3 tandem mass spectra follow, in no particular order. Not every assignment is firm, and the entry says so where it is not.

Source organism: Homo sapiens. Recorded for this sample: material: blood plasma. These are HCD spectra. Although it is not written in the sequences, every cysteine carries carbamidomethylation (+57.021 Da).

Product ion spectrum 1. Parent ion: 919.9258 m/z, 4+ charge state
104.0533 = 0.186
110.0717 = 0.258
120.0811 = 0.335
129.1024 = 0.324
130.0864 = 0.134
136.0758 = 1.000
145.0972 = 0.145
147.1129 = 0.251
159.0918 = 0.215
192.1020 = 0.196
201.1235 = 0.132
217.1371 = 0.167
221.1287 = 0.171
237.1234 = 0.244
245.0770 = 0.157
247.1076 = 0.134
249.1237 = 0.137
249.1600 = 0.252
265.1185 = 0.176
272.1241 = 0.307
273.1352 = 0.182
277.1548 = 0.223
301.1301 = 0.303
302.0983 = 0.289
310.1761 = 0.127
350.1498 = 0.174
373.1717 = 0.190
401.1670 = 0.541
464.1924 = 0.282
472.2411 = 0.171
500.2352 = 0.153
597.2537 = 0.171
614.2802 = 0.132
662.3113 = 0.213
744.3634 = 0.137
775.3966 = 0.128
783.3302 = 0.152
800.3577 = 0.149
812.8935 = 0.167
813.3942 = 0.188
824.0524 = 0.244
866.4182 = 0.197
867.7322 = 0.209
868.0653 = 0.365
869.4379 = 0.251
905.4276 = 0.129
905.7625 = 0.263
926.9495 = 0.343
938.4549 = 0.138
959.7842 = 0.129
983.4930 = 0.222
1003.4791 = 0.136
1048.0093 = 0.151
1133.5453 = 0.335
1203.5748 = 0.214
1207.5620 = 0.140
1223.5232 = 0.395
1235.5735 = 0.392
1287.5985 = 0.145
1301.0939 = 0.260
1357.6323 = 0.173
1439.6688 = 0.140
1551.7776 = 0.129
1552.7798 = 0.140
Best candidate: VGDEVNWYLMGM(+15.99)GNEIDLHTVHFHGHSFQYK
Conf.: fairly confident
Annotation:
104.0533 = 0.186 (imm(M))
110.0717 = 0.258 (imm(H))
120.0811 = 0.335 (imm(F))
129.1024 = 0.324 (a2+)
130.0864 = 0.134 (y1-NH3+)
136.0758 = 1.000 (imm(Y))
145.0972 = 0.145 (?)
147.1129 = 0.251 (y1+)
159.0918 = 0.215 (imm(W))
192.1020 = 0.196 (?)
201.1235 = 0.132 (internal TV)
217.1371 = 0.167 (?)
221.1287 = 0.171 (?)
237.1234 = 0.244 (?)
245.0770 = 0.157 (internal DE)
247.1076 = 0.134 (?)
249.1237 = 0.137 (?)
249.1600 = 0.252 (internal YL-CO)
265.1185 = 0.176 (?)
272.1241 = 0.307 (b3+)
273.1352 = 0.182 (internal NW-CO)
277.1548 = 0.223 (internal YL)
301.1301 = 0.303 (internal NW)
302.0983 = 0.289 (internal GDE)
310.1761 = 0.127 (y2+)
350.1498 = 0.174 (internal WY)
373.1717 = 0.190 (a4+)
401.1670 = 0.541 (b4+)
464.1924 = 0.282 (internal NWY)
472.2411 = 0.171 (a5+)
500.2352 = 0.153 (b5+)
597.2537 = 0.171 (b6-NH3+)
614.2802 = 0.132 (b6+)
662.3113 = 0.213 (?)
744.3634 = 0.137 (y12++)
775.3966 = 0.128 (?)
783.3302 = 0.152 (b7-NH3+)
800.3577 = 0.149 (b7+)
812.8935 = 0.167 (y13++)
813.3942 = 0.188 (y13++ 13C)
824.0524 = 0.244 (y21+++)
866.4182 = 0.197 (y7+)
867.7322 = 0.209 (y22+++)
868.0653 = 0.365 (y22+++ 13C)
869.4379 = 0.251 (y14++)
905.4276 = 0.129 (y23+++)
905.7625 = 0.263 (y23+++ 13C)
926.9495 = 0.343 (y15++)
938.4549 = 0.138 (?)
959.7842 = 0.129 (y24+++)
983.4930 = 0.222 (y16++)
1003.4791 = 0.136 (y8+)
1048.0093 = 0.151 (y17++)
1133.5453 = 0.335 (y19++)
1203.5748 = 0.214 (y21-CH4SO++)
1207.5620 = 0.140 (?)
1223.5232 = 0.395 (?)
1235.5735 = 0.392 (y21++)
1287.5985 = 0.145 (y10+)
1301.0939 = 0.260 (y22++)
1357.6323 = 0.173 (y23++)
1439.6688 = 0.140 (?)
1551.7776 = 0.129 (?)
1552.7798 = 0.140 (?)

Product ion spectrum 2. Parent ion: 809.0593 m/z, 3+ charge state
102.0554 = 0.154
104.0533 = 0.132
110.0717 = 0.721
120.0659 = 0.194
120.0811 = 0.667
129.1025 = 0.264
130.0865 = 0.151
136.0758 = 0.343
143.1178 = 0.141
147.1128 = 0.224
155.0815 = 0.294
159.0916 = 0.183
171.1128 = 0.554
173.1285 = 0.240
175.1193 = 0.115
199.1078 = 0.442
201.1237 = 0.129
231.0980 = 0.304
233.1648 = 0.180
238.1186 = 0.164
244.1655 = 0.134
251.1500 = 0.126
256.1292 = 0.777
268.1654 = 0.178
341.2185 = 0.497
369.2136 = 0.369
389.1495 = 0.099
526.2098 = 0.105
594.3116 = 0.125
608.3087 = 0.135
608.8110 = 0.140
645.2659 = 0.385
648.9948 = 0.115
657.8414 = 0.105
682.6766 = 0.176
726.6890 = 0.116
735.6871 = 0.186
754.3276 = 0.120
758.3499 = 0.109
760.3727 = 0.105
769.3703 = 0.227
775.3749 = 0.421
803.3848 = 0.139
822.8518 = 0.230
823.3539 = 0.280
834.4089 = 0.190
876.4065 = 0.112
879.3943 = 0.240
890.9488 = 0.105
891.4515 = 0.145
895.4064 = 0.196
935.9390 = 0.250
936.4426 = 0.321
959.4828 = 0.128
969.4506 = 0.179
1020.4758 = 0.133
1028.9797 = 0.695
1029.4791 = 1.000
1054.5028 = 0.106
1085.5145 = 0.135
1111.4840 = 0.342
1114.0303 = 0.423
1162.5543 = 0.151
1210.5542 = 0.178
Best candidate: TPGIWLLHCHVTDHIHAGMET
Conf.: confident
Annotation:
102.0554 = 0.154 (y1-H2O+)
104.0533 = 0.132 (imm(M))
110.0717 = 0.721 (imm(H))
120.0659 = 0.194 (y1+)
120.0811 = 0.667 (?)
129.1025 = 0.264 (?)
130.0865 = 0.151 (?)
136.0758 = 0.343 (?)
143.1178 = 0.141 (?)
147.1128 = 0.224 (?)
155.0815 = 0.294 (internal PG)
159.0916 = 0.183 (imm(W))
171.1128 = 0.554 (a2+)
173.1285 = 0.240 (internal VT-CO)
175.1193 = 0.115 (?)
199.1078 = 0.442 (b2+)
201.1237 = 0.129 (internal VT)
231.0980 = 0.304 (y2-H2O+)
233.1648 = 0.180 (?)
238.1186 = 0.164 (b3-H2O+)
244.1655 = 0.134 (?)
251.1500 = 0.126 (internal LH)
256.1292 = 0.777 (b3+)
268.1654 = 0.178 (internal PGI)
341.2185 = 0.497 (a4+)
369.2136 = 0.369 (b4+)
389.1495 = 0.099 (internal AGME)
526.2098 = 0.105 (?)
594.3116 = 0.125 (?)
608.3087 = 0.135 (b10++)
608.8110 = 0.140 (b10++ 13C)
645.2659 = 0.385 (y6+)
648.9948 = 0.115 (?)
657.8414 = 0.105 (b11++)
682.6766 = 0.176 (?)
726.6890 = 0.116 (?)
735.6871 = 0.186 (?)
754.3276 = 0.120 (y13++)
758.3499 = 0.109 (y7+)
760.3727 = 0.105 (?)
769.3703 = 0.227 (?)
775.3749 = 0.421 (y20+++)
803.3848 = 0.139 (p-NH3+++)
822.8518 = 0.230 (y14++)
823.3539 = 0.280 (y14++ 13C)
834.4089 = 0.190 (b14++)
876.4065 = 0.112 (?)
879.3943 = 0.240 (y15++)
890.9488 = 0.105 (b15++)
891.4515 = 0.145 (b15++ 13C)
895.4064 = 0.196 (y8+)
935.9390 = 0.250 (y16++)
936.4426 = 0.321 (y16++ 13C)
959.4828 = 0.128 (b16++)
969.4506 = 0.179 (?)
1020.4758 = 0.133 (?)
1028.9797 = 0.695 (y17++)
1029.4791 = 1.000 (y17++ 13C)
1054.5028 = 0.106 (?)
1085.5145 = 0.135 (y18++)
1111.4840 = 0.342 (y10+)
1114.0303 = 0.423 (y19++)
1162.5543 = 0.151 (y20++)
1210.5542 = 0.178 (y11+)

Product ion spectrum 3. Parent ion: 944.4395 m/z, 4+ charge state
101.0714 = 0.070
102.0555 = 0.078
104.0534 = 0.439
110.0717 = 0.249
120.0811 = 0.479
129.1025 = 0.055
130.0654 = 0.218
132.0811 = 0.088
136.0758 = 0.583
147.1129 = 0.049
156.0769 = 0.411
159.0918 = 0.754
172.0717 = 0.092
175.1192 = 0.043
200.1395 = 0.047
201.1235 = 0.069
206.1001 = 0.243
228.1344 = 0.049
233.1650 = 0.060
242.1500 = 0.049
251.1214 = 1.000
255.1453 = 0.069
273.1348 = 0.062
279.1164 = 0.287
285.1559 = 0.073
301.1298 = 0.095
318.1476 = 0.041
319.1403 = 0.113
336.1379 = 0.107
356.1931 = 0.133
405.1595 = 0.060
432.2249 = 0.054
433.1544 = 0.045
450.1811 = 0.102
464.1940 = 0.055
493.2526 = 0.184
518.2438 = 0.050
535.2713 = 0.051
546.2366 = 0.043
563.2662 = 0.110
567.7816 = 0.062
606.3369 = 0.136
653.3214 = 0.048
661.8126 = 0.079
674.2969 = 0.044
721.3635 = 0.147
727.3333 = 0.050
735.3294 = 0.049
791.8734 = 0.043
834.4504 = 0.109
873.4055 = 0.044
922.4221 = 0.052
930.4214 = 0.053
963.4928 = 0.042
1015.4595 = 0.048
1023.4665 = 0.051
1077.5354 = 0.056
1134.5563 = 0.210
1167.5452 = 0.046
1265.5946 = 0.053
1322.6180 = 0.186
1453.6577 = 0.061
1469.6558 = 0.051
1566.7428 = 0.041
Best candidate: MFGNLQGLTM(+15.99)HVGDEVNWYLMGMGNEIDLHTVH
Conf.: tentative
Other candidates: MFGNLQGLTMHVGDEVNWYLM(+15.99)GMGNEIDLHTVH [tentative]
These differ only in where the modification sits.
Annotation (best match):
101.0714 = 0.070 (imm(Q))
102.0555 = 0.078 (imm(E))
104.0534 = 0.439 (imm(M))
110.0717 = 0.249 (imm(H))
120.0811 = 0.479 (imm(F))
129.1025 = 0.055 (?)
130.0654 = 0.218 (?)
132.0811 = 0.088 (?)
136.0758 = 0.583 (imm(Y))
147.1129 = 0.049 (?)
156.0769 = 0.411 (y1+)
159.0918 = 0.754 (imm(W))
172.0717 = 0.092 (internal GN)
175.1192 = 0.043 (?)
200.1395 = 0.047 (internal NL-CO)
201.1235 = 0.069 (internal TV)
206.1001 = 0.243 (?)
228.1344 = 0.049 (internal NL)
233.1650 = 0.060 (?)
242.1500 = 0.049 (internal LQ)
251.1214 = 1.000 (a2+)
255.1453 = 0.069 (y2+)
273.1348 = 0.062 (internal NW-CO)
279.1164 = 0.287 (b2+)
285.1559 = 0.073 (internal GNL)
301.1298 = 0.095 (internal NW)
318.1476 = 0.041 (?)
319.1403 = 0.113 (internal FGN)
336.1379 = 0.107 (b3+)
356.1931 = 0.133 (y3+)
405.1595 = 0.060 (?)
432.2249 = 0.054 (internal FGNL)
433.1544 = 0.045 (b4-NH3+)
450.1811 = 0.102 (b4+)
464.1940 = 0.055 (internal NWY)
493.2526 = 0.184 (y4+)
518.2438 = 0.050 (?)
535.2713 = 0.051 (a5+)
546.2366 = 0.043 (b5-NH3+)
563.2662 = 0.110 (b5+)
567.7816 = 0.062 (y10++)
606.3369 = 0.136 (y5+)
653.3214 = 0.048 (?)
661.8126 = 0.079 (y12++)
674.2969 = 0.044 (b6-NH3+)
721.3635 = 0.147 (y6+)
727.3333 = 0.050 (y13++)
735.3294 = 0.049 (?)
791.8734 = 0.043 (?)
834.4504 = 0.109 (y7+)
873.4055 = 0.044 (b16++)
922.4221 = 0.052 (?)
930.4214 = 0.053 (b17++)
963.4928 = 0.042 (y8+)
1015.4595 = 0.048 (y17++)
1023.4665 = 0.051 (b18++)
1077.5354 = 0.056 (y9+)
1134.5563 = 0.210 (y10+)
1167.5452 = 0.046 (?)
1265.5946 = 0.053 (y11+)
1322.6180 = 0.186 (y12+)
1453.6577 = 0.061 (y13+)
1469.6558 = 0.051 (?)
1566.7428 = 0.041 (y14+)